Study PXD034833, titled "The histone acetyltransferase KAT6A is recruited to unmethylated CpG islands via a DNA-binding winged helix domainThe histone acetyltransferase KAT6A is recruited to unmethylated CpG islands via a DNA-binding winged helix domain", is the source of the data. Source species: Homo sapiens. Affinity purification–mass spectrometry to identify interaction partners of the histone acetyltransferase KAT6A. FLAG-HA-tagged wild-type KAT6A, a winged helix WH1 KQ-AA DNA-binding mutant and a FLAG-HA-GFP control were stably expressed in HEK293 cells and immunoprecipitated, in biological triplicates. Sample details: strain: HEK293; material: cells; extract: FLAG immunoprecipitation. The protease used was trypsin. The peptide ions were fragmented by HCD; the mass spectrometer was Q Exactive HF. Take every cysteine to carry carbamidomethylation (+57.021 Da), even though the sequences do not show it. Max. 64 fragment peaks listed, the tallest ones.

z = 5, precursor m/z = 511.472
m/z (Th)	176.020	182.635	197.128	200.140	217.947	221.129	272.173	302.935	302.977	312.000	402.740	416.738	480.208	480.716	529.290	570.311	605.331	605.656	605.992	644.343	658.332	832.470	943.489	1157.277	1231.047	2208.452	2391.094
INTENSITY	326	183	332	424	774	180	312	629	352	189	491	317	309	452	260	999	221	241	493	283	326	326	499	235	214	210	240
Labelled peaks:
943.49: y7
570.31: y9++
832.47: b7
416.74: b7++
529.29: b9++
658.33: b11++
Possible sequences:
1. RVKEGYVPQEEVPVYENKYVK (strong)
PTMs: none; Matched intensity: 28%; Bond coverage: 5 of 20; Protein match: Partner of Y14 and mago (PYM1, Q9BRP8); Position in protein: 31-51; Protein's organism: Homo sapiens; Residues the ladder does not order: R1-V7, P8-Q9, P13-V14, Y15-K21